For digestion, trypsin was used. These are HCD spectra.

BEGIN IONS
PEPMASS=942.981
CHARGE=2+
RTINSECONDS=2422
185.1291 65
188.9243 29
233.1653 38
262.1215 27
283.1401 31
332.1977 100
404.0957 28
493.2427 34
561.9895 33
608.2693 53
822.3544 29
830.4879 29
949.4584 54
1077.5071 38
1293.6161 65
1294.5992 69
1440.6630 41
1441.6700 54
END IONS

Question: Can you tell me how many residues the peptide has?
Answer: The peptide is 16 residues long.

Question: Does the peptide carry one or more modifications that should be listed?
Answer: The answer is yes: carbamidomethylation on C13.

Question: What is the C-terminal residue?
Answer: Lysine (K).

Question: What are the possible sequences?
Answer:
- ALFLFSEQELVDC[Carbamidomethyl]SVK | firm

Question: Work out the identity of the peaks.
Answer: 185.1291 (b2), 332.1977 (b3), 493.2427 (y4), 608.2693 (y5), 949.4584 (y8), 1077.5071 (y9), 1293.6161 (y11), 1440.6630 (y12), 1441.6700 (y12 13C)

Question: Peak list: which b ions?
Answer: b2 and b3.

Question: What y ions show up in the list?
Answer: y4, y5, y8, y9, y11 and y12.